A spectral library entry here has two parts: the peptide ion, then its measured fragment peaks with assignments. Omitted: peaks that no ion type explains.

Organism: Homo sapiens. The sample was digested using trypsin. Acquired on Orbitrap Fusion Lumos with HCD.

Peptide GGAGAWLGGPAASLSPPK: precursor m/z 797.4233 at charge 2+
159.092	114	imm. W
243.108	73	b4
244.165	115	y2
286.151	104	a5
314.146	186	b5
315.144	67	int. GAW
341.218	601	y3
428.250	146	y4
472.229	179	a6
500.227	160	b6
613.309	145	b7
628.362	63	y6
867.499	173	y9
924.512	173	y10
981.538	999	y11
1094.620	496	y12
1280.700	237	y13
Reliability: 99%

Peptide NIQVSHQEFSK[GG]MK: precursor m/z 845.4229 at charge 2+
200.139	584	a2
228.134	468	b2
278.152	167	y2
356.192	521	b3
607.326	213	y4
722.861	207	y11-H2O++
723.349	246	y11-NH3++
723.852	322	y11-NH3++ isotope
731.854	198	y11++
754.383	316	y5
836.919	441	prec-NH3++
883.426	195	y6
1011.490	311	y7
1148.540	331	y8
1235.580	999	y9
1334.653	395	y10
1462.704	179	y11
Reliability: 98%

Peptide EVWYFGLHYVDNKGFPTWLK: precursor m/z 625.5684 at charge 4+
159.091	999	imm. W
201.123	753	a2
211.107	152	b2-H2O
260.197	157	y2
397.189	169	b3-H2O
446.279	161	y3
545.805	194	y9++
644.376	474	y5
695.695	333	y17+++
757.718	120	y18+++
802.909	213	y13++
848.465	378	y7
887.965	229	y15++
888.463	294	y15++ isotope
961.494	291	y16++
Reliability: 99%

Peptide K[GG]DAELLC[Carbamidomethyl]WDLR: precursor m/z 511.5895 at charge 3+
133.043	187	imm. C(cam)
159.091	176	imm. W
175.119	111	y1
288.203	791	y2
403.228	245	y3
558.250	123	b4
589.313	548	y4
671.336	765	b5
749.341	999	y5
784.416	167	b6
Reliability: 99%

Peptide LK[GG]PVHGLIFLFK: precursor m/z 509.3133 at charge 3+
129.101	580	y1-H2O
130.086	394	y1-NH3
147.112	673	y1
294.179	457	y2
430.256	354	b7++
487.793	949	y8++
554.334	364	y4
585.853	999	y10++
837.509	810	y7
Reliability: 99%